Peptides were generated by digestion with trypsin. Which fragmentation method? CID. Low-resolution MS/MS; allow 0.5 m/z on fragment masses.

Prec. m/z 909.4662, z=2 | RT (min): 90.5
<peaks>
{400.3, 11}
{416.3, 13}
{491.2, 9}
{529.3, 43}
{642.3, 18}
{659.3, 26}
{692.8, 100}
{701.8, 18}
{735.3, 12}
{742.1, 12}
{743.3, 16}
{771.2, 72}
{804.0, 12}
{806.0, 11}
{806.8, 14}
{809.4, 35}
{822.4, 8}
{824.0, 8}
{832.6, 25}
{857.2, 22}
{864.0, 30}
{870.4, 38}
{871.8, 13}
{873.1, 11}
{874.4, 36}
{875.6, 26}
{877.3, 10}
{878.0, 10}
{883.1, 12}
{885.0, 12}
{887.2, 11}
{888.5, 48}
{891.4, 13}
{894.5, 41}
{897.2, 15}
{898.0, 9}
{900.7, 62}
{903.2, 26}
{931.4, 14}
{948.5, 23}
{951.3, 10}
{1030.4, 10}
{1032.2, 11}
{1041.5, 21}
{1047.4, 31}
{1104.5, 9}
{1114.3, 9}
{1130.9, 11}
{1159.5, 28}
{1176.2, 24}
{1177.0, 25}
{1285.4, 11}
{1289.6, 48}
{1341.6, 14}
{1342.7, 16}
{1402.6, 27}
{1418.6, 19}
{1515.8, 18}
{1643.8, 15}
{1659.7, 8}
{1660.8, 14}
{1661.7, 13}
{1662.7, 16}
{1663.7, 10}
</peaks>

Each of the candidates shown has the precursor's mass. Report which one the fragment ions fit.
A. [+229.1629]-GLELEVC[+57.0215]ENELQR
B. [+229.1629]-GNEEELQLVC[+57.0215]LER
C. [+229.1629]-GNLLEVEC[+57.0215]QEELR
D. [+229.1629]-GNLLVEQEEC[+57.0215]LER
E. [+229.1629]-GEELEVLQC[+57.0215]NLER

Answer: A
b and y ions with a match: 17 for A, 4 for B, 1 for C, 1 for D and 4 for E.

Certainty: confident, 99%
Annotation:
* 400.3 = b2
* 416.3 = y3
* 529.3 = b3
* 642.3 = b4
* 659.3 = y5
* 743.3 = a5
* 771.2 = b5 or y6-NH3
* 870.4 = b6
* 900.7 = parent-H2O 2+
* 948.5 = y7
* 1030.4 = b7 or y8-NH3
* 1047.4 = y8
* 1159.5 = b8
* 1289.6 = y10
* 1402.6 = b10
* 1418.6 = y11
* 1515.8 = b11
* 1643.8 = b12